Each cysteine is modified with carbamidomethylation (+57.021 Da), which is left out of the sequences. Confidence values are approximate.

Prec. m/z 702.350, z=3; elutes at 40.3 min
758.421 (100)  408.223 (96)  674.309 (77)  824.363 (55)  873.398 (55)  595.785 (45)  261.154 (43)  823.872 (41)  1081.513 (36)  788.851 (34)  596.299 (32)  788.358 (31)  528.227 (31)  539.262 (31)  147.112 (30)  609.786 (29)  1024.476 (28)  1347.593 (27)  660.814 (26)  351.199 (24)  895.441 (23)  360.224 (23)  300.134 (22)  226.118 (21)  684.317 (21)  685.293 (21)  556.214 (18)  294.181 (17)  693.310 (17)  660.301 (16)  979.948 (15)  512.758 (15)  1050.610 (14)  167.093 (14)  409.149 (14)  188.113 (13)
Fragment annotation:
  147.112 y1 +K
  261.154 y2 +N
  360.224 y3 +V
  758.421 y7
  895.441 b7
  1024.476 b8 +E
  512.758 b8++
  1081.513 b9 +G
  609.786 b10++ +H
  1347.593 b11 +E
  674.309 b11++
  788.358 b13++ +PM
  823.872 b14++ +A
  873.398 b15++ +V
  979.948 b17++ +VN
  300.134 internal PMA
Shortlist:
1) MVERHEIEGHEPMAVVNK (99%)
Mods: none
Formula: C89H145N27O28S2
Calculated mass: 2104.0194 Da
Intensity explained: 52%
Cleavages seen: 10 of 17
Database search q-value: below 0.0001
Protein match: YqiW (BATR1942_10305, A0ABN3ZBV6)
Protein's organism: Bacillus atrophaeus
Measured neutral mass: 2104.028 Da
Order not shown by the fragments: M1-I7, P12-M13

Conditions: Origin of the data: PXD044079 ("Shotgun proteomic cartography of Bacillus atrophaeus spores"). The sample derives from Bacillus atrophaeus ATCC 9372. Experimental condition: strain: ATCC 9372; material: spores; extract: SDS-PAGE single band, trypsin digest. The proteins underwent trypsin digestion. MS used: Q Exactive HF.